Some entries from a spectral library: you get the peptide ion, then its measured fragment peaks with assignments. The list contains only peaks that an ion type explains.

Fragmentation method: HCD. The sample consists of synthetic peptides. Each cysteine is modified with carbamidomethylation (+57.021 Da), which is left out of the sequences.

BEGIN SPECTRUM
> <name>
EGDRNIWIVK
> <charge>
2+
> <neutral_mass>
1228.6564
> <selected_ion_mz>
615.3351
129.102		0.288 [y1-H2O]
130.086		0.154 [y1-NH3]
147.113		0.537 [y1]
159.092		0.108 [W immonium]
228.171		0.088 [y2-H2O]
246.181		0.727 [y2]
359.265		0.159 [y3]
427.201		0.045 [b7-H2O++]
436.206		0.347 [b7++]
464.790		0.185 [y7++]
484.238		0.029 [b8-NH3++]
492.749		0.254 [b8++]
542.281		0.059 [b9++]
545.345		0.100 [y4]
550.814		0.404 [y9++]
606.331		0.740 [p-H2O++]
657.328		0.038 [a6]
667.317		0.044 [b6-H2O]
685.326		0.231 [b6]
853.391		0.037 [b7-H2O]
871.405		0.616 [b7]
956.496		0.161 [a8]
966.474		0.049 [b8-H2O]
984.489		1.000 [b8]
1055.567		0.074 [a9]
1083.559		0.617 [b9]
END SPECTRUM
Match probability: 0.99